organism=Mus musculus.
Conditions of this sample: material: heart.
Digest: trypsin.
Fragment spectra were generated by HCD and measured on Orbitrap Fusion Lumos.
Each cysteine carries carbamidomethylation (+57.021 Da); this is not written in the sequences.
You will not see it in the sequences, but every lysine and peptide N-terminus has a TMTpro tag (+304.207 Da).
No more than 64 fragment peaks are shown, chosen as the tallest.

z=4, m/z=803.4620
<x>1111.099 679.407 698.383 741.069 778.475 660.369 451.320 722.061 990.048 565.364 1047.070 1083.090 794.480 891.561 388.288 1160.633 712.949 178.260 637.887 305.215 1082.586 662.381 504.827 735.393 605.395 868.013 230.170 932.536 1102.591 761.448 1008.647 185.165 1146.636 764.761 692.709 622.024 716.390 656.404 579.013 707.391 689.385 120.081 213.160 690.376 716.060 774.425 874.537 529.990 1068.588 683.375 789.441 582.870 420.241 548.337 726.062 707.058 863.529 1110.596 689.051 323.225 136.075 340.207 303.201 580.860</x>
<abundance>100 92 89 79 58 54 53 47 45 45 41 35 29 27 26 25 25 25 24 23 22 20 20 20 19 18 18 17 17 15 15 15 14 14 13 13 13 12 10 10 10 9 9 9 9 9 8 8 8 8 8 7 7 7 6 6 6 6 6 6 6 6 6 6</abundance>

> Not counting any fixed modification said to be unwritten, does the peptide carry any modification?
No reportable modification.

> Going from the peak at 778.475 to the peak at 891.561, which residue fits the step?
Difference 113.086, in line with leucine or isoleucine (L/I) (residue mass 113.084).

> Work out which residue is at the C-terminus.
Lysine [K].

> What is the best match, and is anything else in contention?
RKDGVFLYFEDNAGVIVNNK (confidence 99%)

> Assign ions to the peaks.
mz,ion
451.32,y1
565.36,y2
679.41,y3
340.21,y3²⁺
778.48,y4
891.56,y5
1008.65,b3
504.83,b3²⁺
582.87,b5²⁺
656.40,b6²⁺
712.95,b7²⁺
794.48,b8²⁺
529.99,b8³⁺
868.01,b9²⁺
579.01,b9³⁺
932.54,b10²⁺
622.02,b10³⁺
990.05,b11²⁺
660.37,b11³⁺
1047.07,b12²⁺
698.38,b12³⁺
1082.59,b13²⁺
722.06,b13³⁺
1111.10,b14²⁺
741.07,b14³⁺
1160.63,b15²⁺
548.34,y2-NH3
662.38,y3-NH3
761.45,y4-NH3
874.54,y5-NH3
1102.59,b14-NH3²⁺
185.17,int. VI-CO
213.16,int. VI
120.08,imm. F
136.08,imm. Y
305.22,tag ion
1083.09,b13²⁺ iso1

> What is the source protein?
Large ribosomal subunit protein uL14 (Rpl23, P62830), residues 90 to 109.

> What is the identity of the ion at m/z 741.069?
The ion b14³⁺ gives the peak at m/z 741.069; it corresponds to the first 14 residues (RKDGVFLYFEDNAG), charge 3+.

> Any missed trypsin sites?
Missed sites: 2, after R1 and K2.